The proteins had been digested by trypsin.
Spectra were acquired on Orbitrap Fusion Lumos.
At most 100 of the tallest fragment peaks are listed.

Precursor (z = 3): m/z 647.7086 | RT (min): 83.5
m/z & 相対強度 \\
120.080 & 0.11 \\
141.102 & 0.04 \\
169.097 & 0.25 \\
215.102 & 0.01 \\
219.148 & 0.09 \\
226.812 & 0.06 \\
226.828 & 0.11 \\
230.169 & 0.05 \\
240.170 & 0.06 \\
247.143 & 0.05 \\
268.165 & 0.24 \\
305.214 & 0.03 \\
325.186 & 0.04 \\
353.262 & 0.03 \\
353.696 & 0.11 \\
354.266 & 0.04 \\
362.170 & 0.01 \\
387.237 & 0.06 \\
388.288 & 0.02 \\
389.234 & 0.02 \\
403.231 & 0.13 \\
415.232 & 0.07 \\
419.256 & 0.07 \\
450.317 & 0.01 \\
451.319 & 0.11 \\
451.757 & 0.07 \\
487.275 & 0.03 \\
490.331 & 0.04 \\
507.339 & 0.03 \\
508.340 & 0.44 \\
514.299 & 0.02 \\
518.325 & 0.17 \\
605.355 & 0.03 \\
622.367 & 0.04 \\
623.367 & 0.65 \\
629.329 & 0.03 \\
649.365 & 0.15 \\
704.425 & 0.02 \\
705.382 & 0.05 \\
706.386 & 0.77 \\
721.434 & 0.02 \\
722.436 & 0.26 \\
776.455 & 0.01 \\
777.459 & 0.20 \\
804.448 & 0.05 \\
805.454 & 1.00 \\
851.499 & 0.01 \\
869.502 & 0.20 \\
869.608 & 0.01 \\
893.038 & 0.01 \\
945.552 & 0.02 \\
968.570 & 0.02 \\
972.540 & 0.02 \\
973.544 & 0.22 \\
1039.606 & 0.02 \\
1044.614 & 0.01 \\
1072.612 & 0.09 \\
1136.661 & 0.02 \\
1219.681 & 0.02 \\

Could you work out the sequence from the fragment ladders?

Precursor at m/z 647.7086 and 3+, hence neutral mass 1940.104 Da.

From a start of water plus a proton (19.018), the y ions read from the C-terminal end:
y1 451.319: +432.301 = K(+304.21)
y2 508.340: +57.021 = G
y3 623.367: +115.027 = tentatively D
y4 722.436: +99.069 = V
y5 869.502: +147.066 = F
y6 968.570: +99.068 = V
y7 1039.606: +71.036 = A
y8 1136.661: +97.055 = P
From the final y ion to the whole peptide (MH+): 804.45 = an unread stretch

b-ion ladder, read starting at the N-terminus, from a single proton (1.007):
b1 419.256: +418.249 = N with the terminal +304.21
b2 518.325: +99.069 = V
b3 649.365: +131.040 = M
b4 706.386: +57.021 = G
b5 805.454: +99.068 = V
b7 973.544: +168.090 = possibly A + P (order not shown)
b8 1072.612: +99.068 = V
b9 1219.681: +147.069 = F

That gives (+304.21)-NVMGVPAVFV{115.027}GK(+304.21); these steps do not settle the rest.

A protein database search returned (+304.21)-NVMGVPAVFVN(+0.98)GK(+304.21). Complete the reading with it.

N(+0.98) accounts for the 115.027 gap (calc. 115.027).
The whole peptide comes to 1940.105 Da, against 1940.104 measured.

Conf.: 0.99
Identified fragments: 451.319 y1; 508.340 y2; 623.367 y3; 722.436 y4; 869.502 y5; 968.570 y6; 1039.606 y7; 1136.661 y8; 419.256 b1; 518.325 b2; 649.365 b3; 706.386 b4; 805.454 b5; 973.544 b7; 1072.612 b8; 1219.681 b9; 605.355 y3-H2O; 704.425 y4-H2O; 490.331 a2; 777.459 a5; 945.552 a7; 1044.614 a8; 141.102 int. PA-CO; 169.097 int. PA; 215.102 int. VN(+0.98); 219.148 int. VF-CO; 247.143 int. VF; 268.165 int. VPA; 325.186 int. GVPA; 362.170 int. FVN(+0.98); 415.232 int. PAVF; 514.299 int. PAVFV; 629.329 int. PAVFVN(+0.98); 120.080 immonium F; 305.214 whole tag